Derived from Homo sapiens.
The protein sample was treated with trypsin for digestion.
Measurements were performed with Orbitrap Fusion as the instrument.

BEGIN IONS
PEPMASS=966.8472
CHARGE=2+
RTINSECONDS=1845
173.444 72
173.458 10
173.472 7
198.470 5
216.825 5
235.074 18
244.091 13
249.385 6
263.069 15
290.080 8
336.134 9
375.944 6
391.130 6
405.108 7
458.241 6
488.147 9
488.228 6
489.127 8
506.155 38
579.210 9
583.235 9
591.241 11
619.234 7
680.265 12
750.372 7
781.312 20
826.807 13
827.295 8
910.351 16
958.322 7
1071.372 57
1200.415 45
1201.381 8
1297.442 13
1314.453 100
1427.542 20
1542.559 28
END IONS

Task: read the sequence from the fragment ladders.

Precursor m/z 966.8472 at 2+ works out to 1931.680 Da neutral mass.

y-ion ladder, read starting at the C-terminus, from H2O plus a proton (19.018):
y2 336.134: +317.116 = a gap, perhaps C(+58.01) + R, or M + W
y4 579.210: +243.076 = a gap, perhaps D + Q, or E + N
y5 680.265: +101.055 = T
y6 781.312: +101.047 = T
y7 910.351: +129.039 = E
y8 1071.372: +161.021 = C(+58.01)
y9 1200.415: +129.043 = E
y10 1314.453: +114.038 = N
y11 1427.542: +113.089 = L/I
y12 1542.559: +115.017 = D
From the last y ion to the intact peptide (MH+): 390.13 = a stretch of undetermined residues

b series, reading in from the N-terminus, initial value a proton (1.007):
b2 263.069: +262.062 = a gap, perhaps C(+58.01) + T, or D + M(+15.99), or M + M
b3 391.130: +128.061 = Q
b4 506.155: +115.025 = D
b5 619.234: +113.079 = L/I

What the steps support is <262.062>QDLNEC(+58.01)ETT<243.076><317.116>; they leave the rest open. Each L may be isoleucine.

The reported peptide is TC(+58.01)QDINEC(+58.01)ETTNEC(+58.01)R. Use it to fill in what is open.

262.062 = TC(+58.01) (calculated 262.062)
243.076 = NE (calculated 243.086)
317.116 = C(+58.01)R (calculated 317.116)
The whole peptide comes to 1931.682 Da, against 1931.680 measured.

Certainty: confident
Annotated peaks:
a2	235.074
int QD	244.091
b2	263.069
int C(+58.01)Q	290.080
y2	336.134
b3	391.130
int C(+58.01)QD	405.108
b4-18	488.147
b4-17	489.127
b4	506.155
y4	579.210
a5	591.241
b5	619.234
y5	680.265
y6	781.312
y13-18^2	826.807
y13-17^2	827.295
y7	910.351
parent-17^2	958.322
y8	1071.372
y9	1200.415
y10-17	1297.442
y10	1314.453
y11	1427.542
y12	1542.559